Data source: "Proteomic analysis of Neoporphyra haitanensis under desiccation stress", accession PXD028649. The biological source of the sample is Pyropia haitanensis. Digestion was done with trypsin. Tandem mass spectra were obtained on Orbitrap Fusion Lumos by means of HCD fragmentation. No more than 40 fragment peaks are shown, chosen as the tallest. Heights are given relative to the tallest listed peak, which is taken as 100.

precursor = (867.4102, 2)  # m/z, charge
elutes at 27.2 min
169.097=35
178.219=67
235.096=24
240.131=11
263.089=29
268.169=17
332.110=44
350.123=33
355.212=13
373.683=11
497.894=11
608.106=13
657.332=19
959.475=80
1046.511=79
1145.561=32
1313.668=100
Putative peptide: MMSAPAVSPAASEVEEK [strong]
Modified residues: none; Molecular formula: C72H120N18O27S2; Calculated monoisotopic mass: 1732.8012 Da; Precursor error: +2.7 ppm; Explained intensity: 80%; Cleavages seen: 6 of 16; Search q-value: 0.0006; From protein: Large ribosomal subunit protein bL12c (rpl12, M9PR03); Measured neutral mass: 1732.806 Da; Termini: one end was not made by the enzyme; Residues the ladder does not order: P5-A6, P9-K17
Labelled peaks: 169.10 internal AP | 235.10 a2 | 263.09 b2 | 268.17 internal PAV | 332.11 b3-18 | 350.12 b3 | 657.33 y13^2 | 959.48 y9 | 1046.51 y10 | 1145.56 y11 | 1313.67 y13